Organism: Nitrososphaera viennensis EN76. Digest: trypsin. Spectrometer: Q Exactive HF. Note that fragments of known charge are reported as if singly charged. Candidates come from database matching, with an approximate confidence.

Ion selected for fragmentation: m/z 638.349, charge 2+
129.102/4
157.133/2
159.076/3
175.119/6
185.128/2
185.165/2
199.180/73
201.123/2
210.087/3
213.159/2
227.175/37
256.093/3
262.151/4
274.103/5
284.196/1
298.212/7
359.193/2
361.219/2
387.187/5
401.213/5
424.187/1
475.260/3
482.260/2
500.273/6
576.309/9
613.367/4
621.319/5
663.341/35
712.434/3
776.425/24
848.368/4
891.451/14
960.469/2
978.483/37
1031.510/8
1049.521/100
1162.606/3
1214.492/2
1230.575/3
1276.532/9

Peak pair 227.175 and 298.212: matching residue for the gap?
Between the peaks lies a gap of 71.037, matching alanine (A), for which the residue mass is 71.037.

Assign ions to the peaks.
- 175.119: y1 +R
- 262.151: y2 +S
- 361.219: y3 +V
- 475.260: y4 +N
- 576.309: y5 +T
- 663.341: y6 +S
- 776.425: y7 +I
- 891.451: y8 +D
- 978.483: y9 +S
- 1049.521: y10 +A
- 1162.606: y11 +I
- 227.175: b2 +LI
- 298.212: b3 +A
- 500.273: b5 +SD
- 960.469: y9-H2O
- 1031.510: y10-H2O
- 482.260: b5-H2O
- 199.180: a2
- 157.133: int. IA-CO
- 159.076: int. AS
- 185.128: int. IA
- 201.123: int. IS
- 256.093: int. ASD-H2O
- 274.103: int. ASD
- 387.187: int. IASD

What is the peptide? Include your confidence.
LIASDISTNVSR (99%)

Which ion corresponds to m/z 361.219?
For m/z 361.219, the assignment is y3: the last 3 residues (VSR), charge 1+.

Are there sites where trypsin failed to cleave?
Missed cleavages: none.

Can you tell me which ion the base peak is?
Identity of m/z 1049.521: y10 - the last 10 residues (ASDISTNVSR), charge 1+.

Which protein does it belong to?
Uncharacterized protein (NVIE_016740, A0A060HS03), residues 812 to 823.